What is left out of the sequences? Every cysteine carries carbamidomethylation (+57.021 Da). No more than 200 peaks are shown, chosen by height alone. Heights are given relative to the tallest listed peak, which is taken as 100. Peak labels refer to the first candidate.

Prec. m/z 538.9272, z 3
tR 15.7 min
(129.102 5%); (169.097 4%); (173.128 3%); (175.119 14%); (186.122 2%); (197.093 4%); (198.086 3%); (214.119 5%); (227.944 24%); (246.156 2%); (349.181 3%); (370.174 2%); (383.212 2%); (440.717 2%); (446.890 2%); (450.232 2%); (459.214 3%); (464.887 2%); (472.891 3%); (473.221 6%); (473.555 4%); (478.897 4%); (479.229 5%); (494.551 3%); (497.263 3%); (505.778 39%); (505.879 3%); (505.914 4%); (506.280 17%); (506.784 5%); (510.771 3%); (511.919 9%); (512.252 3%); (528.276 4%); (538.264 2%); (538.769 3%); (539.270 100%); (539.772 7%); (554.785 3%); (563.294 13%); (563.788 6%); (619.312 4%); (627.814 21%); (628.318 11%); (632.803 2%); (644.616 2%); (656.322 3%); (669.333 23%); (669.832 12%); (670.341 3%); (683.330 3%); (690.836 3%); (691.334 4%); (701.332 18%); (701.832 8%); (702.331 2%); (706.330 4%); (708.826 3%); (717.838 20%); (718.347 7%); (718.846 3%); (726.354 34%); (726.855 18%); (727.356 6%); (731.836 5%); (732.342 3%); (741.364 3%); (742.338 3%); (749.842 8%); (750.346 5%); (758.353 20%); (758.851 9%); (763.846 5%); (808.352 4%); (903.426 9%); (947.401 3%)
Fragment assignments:
175.119 → y1
186.122 → a2
197.093 → b2-NH3
214.119 → b2
246.156 → y2
383.212 → y3
497.263 → y8-NH3 2+
505.778 → y8 2+
506.280 → y8 2+ isotope
506.784 → y8 2+ 2nd isotope
563.294 → y9 2+
627.814 → y10 2+
628.318 → y10 2+ isotope
669.333 → y11-CH4SO 2+
669.832 → y11-CH4SO 2+ isotope
701.332 → y11 2+
701.832 → y11 2+ isotope
702.331 → y11 2+ 2nd isotope
726.354 → y12-CH4SO 2+
726.855 → y12-CH4SO 2+ isotope
727.356 → y12-CH4SO 2+ 2nd isotope
741.364 → y6
749.842 → y12-NH3 2+
750.346 → y12-NH3 2+ isotope
758.353 → y12 2+
758.851 → y12 2+ isotope
Sequence: VNM[Oxidation]EDLREQTHAR (99%)
Mods: oxidation on M3; Chemical formula: C64H107N23O24S; Theoretical neutral mass: 1613.7580 Da; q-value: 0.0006; Neutral mass: 1613.760 Da; Order not shown by the fragments: L6-R7, E8-T10

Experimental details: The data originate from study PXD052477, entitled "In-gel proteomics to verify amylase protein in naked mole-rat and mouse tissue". Species in the dataset: Mus musculus and Heterocephalus glaber. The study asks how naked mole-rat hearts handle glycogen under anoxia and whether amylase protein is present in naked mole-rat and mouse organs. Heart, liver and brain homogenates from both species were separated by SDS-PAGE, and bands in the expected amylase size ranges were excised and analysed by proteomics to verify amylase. Sample conditions: extract: in-gel tryptic digest. The proteins had been digested by trypsin. Instrument: Orbitrap Exploris 480, HCD.